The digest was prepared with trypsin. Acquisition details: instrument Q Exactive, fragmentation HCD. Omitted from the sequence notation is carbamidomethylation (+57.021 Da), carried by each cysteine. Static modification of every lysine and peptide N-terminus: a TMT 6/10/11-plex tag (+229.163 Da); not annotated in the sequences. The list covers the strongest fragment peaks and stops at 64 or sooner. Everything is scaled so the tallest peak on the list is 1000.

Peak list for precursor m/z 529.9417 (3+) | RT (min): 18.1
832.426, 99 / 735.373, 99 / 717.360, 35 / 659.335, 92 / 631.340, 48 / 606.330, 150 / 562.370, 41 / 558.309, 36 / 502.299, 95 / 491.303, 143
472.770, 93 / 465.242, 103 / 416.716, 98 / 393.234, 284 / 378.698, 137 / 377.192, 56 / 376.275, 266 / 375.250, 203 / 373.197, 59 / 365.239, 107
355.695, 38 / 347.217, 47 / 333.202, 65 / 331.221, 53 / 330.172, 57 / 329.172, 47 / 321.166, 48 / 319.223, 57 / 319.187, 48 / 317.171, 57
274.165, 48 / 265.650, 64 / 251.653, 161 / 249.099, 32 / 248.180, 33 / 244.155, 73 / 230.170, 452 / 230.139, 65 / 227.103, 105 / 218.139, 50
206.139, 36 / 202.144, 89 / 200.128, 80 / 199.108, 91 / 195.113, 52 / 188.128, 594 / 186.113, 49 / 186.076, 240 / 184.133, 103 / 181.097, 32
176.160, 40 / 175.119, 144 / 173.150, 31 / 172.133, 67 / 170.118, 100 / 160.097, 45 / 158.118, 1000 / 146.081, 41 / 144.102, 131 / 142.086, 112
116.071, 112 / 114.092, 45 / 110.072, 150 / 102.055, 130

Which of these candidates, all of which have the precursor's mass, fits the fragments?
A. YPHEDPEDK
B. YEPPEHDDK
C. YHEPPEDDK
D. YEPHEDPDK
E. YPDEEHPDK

Best fit: C
The matched b and y ions number 6 for A, 4 for B, 12 for C, 6 for D and 3 for E.

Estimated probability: 0.99
Ion assignments:
102.055: Imm-E
110.072: Imm-H
230.170: tag ion
265.650: b2^2
321.166: b3-18^2
330.172: b3^2
365.239: a1
376.275: y1
378.698: b4^2
393.234: b1
416.716: y5^2
465.242: y6^2
491.303: y2
502.299: a2
606.330: y3
631.340: a3
659.335: b3
717.360: y4-18
735.373: y4
832.426: y5